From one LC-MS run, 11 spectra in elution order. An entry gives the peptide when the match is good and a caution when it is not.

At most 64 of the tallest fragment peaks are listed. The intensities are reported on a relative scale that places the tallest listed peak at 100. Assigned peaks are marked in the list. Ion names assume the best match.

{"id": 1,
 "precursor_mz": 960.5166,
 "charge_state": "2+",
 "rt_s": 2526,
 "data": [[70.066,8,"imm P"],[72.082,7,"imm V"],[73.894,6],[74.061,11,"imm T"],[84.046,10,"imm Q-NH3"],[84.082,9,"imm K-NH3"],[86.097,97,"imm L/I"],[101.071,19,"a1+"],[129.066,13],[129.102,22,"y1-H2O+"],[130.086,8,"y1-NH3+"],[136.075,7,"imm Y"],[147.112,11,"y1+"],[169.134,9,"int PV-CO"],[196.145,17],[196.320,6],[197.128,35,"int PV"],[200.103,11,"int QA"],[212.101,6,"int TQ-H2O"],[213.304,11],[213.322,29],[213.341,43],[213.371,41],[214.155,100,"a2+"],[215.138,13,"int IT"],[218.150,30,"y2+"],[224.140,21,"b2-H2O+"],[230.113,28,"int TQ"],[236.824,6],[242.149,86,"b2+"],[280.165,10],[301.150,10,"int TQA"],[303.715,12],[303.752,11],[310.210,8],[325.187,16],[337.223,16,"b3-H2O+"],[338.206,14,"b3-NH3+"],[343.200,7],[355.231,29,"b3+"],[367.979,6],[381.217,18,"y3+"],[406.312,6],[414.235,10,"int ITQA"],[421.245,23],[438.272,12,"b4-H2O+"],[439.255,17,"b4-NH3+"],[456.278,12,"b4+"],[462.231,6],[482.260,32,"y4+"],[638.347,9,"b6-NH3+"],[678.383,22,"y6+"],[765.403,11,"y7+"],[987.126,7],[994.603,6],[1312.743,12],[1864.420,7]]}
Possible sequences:
#1 QIITQASQQGVSPVTYAK as its M+1 isotope (firm)
Intensity explained: 71%; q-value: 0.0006; Stretches of unproven order: Q1-I2, Q5-V11, P13-V14

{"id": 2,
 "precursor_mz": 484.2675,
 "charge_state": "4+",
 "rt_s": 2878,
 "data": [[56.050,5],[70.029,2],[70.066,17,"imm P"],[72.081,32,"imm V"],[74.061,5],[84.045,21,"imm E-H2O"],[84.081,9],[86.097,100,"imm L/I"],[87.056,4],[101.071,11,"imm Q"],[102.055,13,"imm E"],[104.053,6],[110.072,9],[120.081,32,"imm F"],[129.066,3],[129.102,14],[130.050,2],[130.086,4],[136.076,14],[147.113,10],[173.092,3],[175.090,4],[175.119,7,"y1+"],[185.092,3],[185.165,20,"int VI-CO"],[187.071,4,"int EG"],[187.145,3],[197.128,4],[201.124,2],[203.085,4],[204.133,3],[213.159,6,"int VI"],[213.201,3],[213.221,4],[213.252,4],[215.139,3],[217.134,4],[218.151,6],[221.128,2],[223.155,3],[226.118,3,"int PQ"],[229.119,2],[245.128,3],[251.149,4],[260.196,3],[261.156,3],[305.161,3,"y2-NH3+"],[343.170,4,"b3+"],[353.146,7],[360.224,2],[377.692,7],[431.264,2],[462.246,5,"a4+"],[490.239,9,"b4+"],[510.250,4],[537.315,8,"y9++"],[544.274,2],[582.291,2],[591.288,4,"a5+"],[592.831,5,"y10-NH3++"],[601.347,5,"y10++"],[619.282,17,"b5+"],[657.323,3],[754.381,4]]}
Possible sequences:
#1 REGFELQASRPQVIFR as its M+1 isotope (fair)

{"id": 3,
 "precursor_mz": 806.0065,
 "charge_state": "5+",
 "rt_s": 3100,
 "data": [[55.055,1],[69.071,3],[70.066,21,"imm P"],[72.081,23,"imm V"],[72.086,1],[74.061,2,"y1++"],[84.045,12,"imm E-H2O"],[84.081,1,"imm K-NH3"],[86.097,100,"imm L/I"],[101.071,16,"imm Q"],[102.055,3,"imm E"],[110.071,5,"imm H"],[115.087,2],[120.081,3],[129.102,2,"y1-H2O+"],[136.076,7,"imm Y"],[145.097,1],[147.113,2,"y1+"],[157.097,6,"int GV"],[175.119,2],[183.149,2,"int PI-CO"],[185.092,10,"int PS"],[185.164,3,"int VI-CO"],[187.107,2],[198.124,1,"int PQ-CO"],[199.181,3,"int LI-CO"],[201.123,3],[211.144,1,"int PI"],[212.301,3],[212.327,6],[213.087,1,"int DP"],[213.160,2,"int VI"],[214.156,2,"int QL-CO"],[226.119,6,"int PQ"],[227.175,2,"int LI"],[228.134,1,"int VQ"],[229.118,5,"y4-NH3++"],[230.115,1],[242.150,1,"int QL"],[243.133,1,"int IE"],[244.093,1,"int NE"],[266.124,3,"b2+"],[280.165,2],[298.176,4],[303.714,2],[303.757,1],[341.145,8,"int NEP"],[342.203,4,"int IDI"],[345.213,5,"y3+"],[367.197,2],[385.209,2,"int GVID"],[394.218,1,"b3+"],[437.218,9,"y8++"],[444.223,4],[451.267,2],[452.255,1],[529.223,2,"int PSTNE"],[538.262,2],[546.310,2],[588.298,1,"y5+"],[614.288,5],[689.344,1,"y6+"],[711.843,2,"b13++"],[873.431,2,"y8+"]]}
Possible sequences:
#1 HQKPSNEYPQGGVIDIEAPIHASNVQLIDPSTNEPTK as its M+2 isotope (tentative)
#2 HQKPSNEYPQGGVIDIEAPIHASN[Deamidated]VQLIDPSTNEPTK as its M+1 isotope (speculative)

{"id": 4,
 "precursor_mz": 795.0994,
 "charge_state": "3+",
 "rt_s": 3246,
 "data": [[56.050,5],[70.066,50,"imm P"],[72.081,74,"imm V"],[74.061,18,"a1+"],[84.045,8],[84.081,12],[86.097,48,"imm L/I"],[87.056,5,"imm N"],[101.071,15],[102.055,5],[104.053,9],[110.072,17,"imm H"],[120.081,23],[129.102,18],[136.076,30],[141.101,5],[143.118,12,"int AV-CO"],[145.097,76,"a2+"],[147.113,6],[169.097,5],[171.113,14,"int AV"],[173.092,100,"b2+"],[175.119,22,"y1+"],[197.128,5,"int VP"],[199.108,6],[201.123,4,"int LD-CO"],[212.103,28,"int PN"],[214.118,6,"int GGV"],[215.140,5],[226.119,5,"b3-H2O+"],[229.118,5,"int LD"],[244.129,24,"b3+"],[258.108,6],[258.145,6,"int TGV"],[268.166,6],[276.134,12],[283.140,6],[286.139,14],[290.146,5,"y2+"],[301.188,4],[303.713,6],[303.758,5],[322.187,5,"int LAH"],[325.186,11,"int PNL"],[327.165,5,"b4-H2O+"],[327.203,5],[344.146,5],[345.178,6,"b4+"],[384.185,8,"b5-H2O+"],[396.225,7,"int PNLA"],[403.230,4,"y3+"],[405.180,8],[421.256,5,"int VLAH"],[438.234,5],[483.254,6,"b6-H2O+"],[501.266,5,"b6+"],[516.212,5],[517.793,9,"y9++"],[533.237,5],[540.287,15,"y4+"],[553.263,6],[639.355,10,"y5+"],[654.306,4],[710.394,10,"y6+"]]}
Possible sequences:
#1 TAATGVVLAHVDGGVPNLAVHLDR as its M+1 isotope (good)
Intensity explained: 71%; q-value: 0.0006; Stretches of unproven order: T1-A2, G5-V6, V7-V15, P16-L18

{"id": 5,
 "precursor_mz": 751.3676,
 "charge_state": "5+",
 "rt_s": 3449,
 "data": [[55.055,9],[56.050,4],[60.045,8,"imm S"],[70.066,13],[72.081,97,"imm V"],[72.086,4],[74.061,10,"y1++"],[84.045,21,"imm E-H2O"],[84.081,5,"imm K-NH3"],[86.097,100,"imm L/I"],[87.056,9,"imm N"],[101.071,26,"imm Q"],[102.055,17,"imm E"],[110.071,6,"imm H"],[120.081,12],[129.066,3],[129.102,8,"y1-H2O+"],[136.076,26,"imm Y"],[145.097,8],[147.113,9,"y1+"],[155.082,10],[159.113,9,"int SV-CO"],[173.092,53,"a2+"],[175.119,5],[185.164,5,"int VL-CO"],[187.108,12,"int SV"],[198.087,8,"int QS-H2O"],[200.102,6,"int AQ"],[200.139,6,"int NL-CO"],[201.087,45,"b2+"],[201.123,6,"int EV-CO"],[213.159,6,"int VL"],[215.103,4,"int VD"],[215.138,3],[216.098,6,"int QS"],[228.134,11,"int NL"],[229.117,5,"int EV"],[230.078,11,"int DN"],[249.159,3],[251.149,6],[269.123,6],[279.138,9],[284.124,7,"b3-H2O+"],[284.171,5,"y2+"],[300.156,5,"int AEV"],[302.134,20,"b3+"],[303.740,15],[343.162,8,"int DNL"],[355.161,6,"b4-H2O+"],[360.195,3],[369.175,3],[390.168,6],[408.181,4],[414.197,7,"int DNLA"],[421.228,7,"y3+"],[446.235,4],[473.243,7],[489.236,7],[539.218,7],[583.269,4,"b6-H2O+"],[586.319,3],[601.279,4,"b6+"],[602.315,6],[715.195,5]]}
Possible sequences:
#1 AETAEVVLVDHNEAAQSVDNLADVQVYGIYDHHK as its M+3 isotope (tentative)
#2 AETAEVVLVDHN[Deamidated]EAAQSVDNLADVQVYGIYDHHK as its M+2 isotope (speculative)
#3 AETAEVVLVDHNEAAQSVDN[Deamidated]LADVQVYGIYDHHK as its M+2 isotope (speculative)

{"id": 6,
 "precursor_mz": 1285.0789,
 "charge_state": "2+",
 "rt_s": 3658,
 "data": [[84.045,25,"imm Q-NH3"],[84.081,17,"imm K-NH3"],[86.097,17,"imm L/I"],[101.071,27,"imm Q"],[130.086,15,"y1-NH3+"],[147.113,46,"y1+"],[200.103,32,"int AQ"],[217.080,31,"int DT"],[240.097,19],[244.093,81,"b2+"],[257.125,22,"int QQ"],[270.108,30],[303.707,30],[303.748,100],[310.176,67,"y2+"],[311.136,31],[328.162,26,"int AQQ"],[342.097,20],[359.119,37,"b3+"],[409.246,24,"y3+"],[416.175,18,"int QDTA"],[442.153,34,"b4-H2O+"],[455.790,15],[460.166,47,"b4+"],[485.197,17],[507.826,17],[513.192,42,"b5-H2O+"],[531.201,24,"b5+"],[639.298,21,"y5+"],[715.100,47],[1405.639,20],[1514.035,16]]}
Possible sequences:
#1 DQDTAQQAIDALNNGTSWDDVYK as its M+1 isotope (good)
Intensity explained: 64%; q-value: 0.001; Stretches of unproven order: D1-Q2, Q6-W18

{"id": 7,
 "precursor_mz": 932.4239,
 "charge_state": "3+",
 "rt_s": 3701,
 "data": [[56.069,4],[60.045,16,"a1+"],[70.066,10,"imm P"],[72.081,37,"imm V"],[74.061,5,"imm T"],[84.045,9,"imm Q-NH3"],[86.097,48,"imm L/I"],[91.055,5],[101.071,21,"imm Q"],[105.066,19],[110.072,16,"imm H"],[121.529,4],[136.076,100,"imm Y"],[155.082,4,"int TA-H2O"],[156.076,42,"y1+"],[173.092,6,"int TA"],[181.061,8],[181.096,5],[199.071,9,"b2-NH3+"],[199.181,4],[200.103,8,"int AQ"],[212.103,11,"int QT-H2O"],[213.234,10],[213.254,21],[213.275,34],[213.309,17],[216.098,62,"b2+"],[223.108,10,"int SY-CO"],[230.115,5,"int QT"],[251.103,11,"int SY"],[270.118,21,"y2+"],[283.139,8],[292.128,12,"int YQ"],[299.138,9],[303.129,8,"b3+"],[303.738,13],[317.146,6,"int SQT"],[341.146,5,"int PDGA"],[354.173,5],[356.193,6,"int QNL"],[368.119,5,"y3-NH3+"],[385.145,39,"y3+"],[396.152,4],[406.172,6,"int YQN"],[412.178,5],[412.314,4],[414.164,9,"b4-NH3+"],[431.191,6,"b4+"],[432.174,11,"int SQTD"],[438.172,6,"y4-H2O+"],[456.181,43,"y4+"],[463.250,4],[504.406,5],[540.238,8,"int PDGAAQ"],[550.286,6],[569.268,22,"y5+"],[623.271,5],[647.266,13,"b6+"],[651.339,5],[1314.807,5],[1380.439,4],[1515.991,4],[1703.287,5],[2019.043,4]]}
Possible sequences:
#1 SQSQTDPDGAAQTAVSYYQNLLAN[Deamidated]NH as its M+1 isotope (speculative)

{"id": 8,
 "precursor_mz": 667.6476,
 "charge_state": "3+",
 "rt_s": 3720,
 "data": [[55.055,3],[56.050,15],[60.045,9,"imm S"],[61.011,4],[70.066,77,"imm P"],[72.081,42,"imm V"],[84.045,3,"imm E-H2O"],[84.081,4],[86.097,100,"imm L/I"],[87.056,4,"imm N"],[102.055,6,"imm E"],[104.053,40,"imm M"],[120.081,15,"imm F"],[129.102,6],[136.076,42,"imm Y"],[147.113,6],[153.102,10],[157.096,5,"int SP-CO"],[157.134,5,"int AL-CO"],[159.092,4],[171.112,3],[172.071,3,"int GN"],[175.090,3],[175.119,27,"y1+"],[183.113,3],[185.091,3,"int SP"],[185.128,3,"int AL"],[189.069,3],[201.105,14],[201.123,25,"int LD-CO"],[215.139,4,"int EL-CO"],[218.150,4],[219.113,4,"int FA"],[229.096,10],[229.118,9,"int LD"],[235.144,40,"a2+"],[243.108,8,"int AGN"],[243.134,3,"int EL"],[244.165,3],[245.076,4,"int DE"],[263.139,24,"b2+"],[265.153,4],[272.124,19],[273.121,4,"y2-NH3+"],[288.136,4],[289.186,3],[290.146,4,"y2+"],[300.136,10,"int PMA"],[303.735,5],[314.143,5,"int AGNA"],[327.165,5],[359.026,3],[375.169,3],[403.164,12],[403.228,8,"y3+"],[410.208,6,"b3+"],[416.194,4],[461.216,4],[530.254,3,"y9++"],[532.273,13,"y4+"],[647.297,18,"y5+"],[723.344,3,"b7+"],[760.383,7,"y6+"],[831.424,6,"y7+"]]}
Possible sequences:
#1 VYFAGNAMSPMALDELDR as its M+1 isotope (firm)
Intensity explained: 79%; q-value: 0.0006; Stretches of unproven order: V1-Y2, A4-A7, M8-S9, P10-M11

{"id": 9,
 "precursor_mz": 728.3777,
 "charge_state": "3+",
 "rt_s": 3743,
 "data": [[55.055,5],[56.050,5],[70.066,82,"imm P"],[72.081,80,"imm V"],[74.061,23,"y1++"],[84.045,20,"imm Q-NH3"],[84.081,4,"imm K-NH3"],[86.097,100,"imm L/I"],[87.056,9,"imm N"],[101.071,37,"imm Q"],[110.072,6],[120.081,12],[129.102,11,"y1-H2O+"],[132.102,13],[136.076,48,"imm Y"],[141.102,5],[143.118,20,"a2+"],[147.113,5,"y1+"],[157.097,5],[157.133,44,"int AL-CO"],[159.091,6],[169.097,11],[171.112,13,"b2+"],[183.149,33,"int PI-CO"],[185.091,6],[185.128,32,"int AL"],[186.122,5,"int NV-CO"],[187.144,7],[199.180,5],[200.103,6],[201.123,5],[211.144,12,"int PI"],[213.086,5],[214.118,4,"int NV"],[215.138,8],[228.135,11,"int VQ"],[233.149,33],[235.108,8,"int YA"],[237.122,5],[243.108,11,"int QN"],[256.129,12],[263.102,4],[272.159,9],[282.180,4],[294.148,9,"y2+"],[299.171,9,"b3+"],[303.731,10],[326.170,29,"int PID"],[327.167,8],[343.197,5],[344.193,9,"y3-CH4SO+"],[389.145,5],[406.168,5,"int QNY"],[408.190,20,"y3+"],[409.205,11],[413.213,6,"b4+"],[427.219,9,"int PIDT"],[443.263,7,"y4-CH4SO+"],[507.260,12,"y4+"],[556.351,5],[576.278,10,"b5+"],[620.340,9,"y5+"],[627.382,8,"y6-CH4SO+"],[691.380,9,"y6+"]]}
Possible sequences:
#1 AVQNYLNVPIDTYALVNM[Oxidation]K as its M+1 isotope (good)
#2 AVQNYLN[Deamidated]VPIDTYALVNM[Oxidation]K (speculative)
Intensity explained: 78%; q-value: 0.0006; Stretches of unproven order: A1-V2, L6-Y13

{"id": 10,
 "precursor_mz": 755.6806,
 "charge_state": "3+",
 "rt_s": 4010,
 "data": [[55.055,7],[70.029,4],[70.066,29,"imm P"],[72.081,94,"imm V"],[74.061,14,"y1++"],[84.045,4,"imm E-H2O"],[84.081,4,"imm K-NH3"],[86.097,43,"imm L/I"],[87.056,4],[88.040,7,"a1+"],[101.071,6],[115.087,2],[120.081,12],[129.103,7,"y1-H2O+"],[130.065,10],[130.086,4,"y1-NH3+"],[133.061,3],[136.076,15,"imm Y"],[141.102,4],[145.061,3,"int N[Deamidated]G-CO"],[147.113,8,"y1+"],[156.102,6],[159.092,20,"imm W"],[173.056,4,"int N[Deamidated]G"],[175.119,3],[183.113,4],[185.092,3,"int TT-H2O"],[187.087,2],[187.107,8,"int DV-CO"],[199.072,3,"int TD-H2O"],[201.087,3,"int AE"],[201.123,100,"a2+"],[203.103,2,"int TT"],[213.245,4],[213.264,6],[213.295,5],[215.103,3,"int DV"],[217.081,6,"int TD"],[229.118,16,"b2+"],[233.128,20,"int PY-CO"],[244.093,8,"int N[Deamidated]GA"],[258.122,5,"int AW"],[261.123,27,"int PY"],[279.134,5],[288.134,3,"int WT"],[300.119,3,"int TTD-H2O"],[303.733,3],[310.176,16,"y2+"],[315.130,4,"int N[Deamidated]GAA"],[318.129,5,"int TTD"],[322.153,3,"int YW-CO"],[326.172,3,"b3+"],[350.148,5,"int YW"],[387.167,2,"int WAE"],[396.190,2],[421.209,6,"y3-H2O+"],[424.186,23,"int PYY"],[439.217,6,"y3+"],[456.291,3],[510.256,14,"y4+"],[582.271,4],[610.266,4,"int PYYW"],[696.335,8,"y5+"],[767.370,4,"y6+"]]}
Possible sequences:
#1 DIPYYWTTDVN[Deamidated]GAAWAEYK as its M+1 isotope (good)
Intensity explained: 85%; Stretches of unproven order: D1-I2, Y4-A13

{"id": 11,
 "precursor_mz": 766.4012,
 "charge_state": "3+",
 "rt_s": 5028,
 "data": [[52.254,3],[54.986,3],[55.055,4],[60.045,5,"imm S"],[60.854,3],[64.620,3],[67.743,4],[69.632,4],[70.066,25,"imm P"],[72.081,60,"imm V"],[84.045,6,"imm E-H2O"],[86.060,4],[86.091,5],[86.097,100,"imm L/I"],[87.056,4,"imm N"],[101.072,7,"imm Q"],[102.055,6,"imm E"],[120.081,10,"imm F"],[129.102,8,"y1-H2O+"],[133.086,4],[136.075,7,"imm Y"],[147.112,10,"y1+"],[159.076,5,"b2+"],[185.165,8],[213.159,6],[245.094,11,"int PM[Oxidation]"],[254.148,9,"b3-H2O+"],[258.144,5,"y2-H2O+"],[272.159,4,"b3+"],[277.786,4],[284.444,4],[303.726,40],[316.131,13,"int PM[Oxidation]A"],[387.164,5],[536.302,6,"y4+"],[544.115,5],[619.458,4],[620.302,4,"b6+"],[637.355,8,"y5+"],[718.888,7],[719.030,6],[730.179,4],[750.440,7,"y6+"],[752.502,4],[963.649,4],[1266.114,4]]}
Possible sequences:
#1 ASLYNAQPM[Oxidation]AAVEALITFLEK as its M+1 isotope (good)
Intensity explained: 69%; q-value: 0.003; Stretches of unproven order: A1-S2, Y4-A6, Q7-L15, F18-E20

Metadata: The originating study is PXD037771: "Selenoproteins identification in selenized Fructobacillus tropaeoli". Species of origin: Fructobacillus tropaeoli. The study examines how the lactic acid bacterium Fructobacillus tropaeoli CRL 2034 makes selenoproteins. Cells were grown with 0 or 5 ppm selenium, and their cell-free extracts were separated by size-exclusion chromatography with selenium detection by ICP-MS. The main selenium peak was then digested and analysed by shotgun proteomics. Recorded for this sample: strain: CRL 2034; material: cell-free extract; medium: MRSf; time: 24 h growth; extract: size-exclusion chromatography selenium peak fraction, trypsin digest. Peptides were generated by digestion with trypsin. Setup: Q Exactive HF, HCD.